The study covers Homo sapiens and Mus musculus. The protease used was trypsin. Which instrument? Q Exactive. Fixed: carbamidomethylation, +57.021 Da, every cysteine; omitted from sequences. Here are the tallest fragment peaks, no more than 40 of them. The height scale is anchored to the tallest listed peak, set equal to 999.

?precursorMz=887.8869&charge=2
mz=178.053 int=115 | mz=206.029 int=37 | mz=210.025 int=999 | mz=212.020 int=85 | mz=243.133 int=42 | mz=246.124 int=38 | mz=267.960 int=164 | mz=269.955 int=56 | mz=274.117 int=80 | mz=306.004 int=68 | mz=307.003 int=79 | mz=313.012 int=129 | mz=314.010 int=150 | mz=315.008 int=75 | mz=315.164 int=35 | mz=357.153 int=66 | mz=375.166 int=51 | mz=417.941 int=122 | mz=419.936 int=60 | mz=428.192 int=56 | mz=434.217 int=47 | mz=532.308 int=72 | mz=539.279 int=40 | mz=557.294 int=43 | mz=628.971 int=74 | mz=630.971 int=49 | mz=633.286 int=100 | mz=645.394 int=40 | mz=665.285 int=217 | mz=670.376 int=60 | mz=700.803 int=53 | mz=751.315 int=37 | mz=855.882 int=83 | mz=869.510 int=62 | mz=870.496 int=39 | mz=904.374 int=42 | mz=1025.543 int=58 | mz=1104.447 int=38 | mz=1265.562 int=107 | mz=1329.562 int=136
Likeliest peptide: SWTAPQAEHAM[Oxidation]DCVR, 0.70 or SWTAPQAEH[Oxidation]AMDCVR, 0.20
Same sequence; the site is what is uncertain.
Precursor neutral mass: 1773.759 Da
Labelled peaks (best match): 665.29: y11^2+ | 1329.56: y11 | 1265.56: y11-CH4SO | 633.29: y11-CH4SO^2+ | 855.88: p-CH4SO^2+ | 274.12: b2 | 357.15: b3-H2O | 428.19: b4-H2O | 700.80: y12^2+ | 375.17: b3 | 434.22: y3 | 904.37: y7 | 246.12: a2 | 1104.45: y9